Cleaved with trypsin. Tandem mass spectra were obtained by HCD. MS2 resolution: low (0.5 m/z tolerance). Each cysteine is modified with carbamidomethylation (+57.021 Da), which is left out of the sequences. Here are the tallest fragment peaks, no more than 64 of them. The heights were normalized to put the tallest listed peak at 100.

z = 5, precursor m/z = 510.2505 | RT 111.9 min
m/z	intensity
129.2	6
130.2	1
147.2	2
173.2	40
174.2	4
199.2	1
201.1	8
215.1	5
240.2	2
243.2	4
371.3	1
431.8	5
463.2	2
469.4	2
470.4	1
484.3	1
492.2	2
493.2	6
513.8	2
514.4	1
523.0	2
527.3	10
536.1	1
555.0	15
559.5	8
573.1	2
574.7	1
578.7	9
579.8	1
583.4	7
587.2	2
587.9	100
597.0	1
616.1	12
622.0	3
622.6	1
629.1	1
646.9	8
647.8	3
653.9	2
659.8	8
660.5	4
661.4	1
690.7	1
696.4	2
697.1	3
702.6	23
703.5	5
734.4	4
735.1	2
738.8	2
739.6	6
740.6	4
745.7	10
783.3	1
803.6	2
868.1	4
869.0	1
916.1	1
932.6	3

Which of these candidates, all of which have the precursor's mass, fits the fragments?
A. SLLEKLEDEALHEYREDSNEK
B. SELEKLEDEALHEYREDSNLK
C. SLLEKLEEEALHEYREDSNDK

C, which is SLLEKLEEEALHEYREDSNDK.

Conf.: 99%
Peak identities: y_1-H2O 129.2, a_2 173.2, b_2 201.1, y_8 2+ 513.8, b_9-H2O 2+ 527.3, y_15-H2O 3+ 616.1, y_10 2+ 646.9, y_16 3+ 659.8, b_12 2+ 697.1, y_17 3+ 702.6, y_18 3+ 745.7, y_13 2+ 803.6, y_14 2+ 868.1, y_15 2+ 932.6